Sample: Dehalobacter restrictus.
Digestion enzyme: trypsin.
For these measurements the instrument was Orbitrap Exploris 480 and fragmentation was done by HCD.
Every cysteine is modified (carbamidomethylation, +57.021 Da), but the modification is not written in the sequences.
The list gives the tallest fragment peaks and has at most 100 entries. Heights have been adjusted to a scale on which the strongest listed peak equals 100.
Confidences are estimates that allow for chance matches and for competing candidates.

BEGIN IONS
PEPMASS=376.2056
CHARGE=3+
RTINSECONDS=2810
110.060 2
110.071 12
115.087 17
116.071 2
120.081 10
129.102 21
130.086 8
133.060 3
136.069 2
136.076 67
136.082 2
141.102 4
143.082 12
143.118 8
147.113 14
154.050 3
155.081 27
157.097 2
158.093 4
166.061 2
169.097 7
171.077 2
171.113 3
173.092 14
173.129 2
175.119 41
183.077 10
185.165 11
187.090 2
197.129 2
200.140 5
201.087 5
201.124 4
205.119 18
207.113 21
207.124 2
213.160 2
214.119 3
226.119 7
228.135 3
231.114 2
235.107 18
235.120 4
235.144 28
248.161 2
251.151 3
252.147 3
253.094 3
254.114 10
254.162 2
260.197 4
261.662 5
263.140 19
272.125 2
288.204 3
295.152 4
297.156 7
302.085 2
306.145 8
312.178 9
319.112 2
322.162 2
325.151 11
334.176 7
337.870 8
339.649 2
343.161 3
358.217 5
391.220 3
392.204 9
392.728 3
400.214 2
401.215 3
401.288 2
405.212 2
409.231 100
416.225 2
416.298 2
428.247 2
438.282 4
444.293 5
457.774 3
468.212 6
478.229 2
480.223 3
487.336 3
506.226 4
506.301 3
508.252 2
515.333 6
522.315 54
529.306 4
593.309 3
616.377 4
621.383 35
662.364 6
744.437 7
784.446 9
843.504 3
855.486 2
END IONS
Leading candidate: EAAAYVLPHR (99%)
Chemical formula: C51H79N15O14; Precursor mass error: +1.7 ppm; Intensity explained: 68%; Bond coverage: 8 of 9; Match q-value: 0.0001; Protein: Mg-protoporphyrin IX chelatase (GQ588_01765, A0A857DGW5); Position in protein: 311-320; Residues whose order the peaks leave open: E1-A2
Ions assigned:
110.071	H immonium
115.087	int AA-28
136.076	Y immonium
143.082	int AA
158.093	y1-17
173.092	a2
175.119	y1
183.077	b2-18
185.165	int VL-28
201.087	b2
205.119	y3^2
207.113	int AY-28
207.124	int PH-28
213.160	int VL
214.119	int AAA
235.107	int AY
235.120	int PH
235.144	int YV-28
254.114	b3-18
261.662	y4^2
263.140	int YV
272.125	b3
295.152	y2-17
306.145	int AAY
312.178	y2
325.151	b4-18
334.176	int AYV
343.161	b4
391.220	y3-18
392.204	y3-17
392.728	y6^2
405.212	int AAYV
409.231	y3
428.247	y7^2
478.229	a5
506.226	b5
522.315	y4
621.383	y5
784.446	y6
855.486	y7
Likely interfering peptide: IPAVQEAIKR (3+, m/z 375.56): y3 416.298, y4 487.336, y5 616.377, y6 744.437, y7 843.504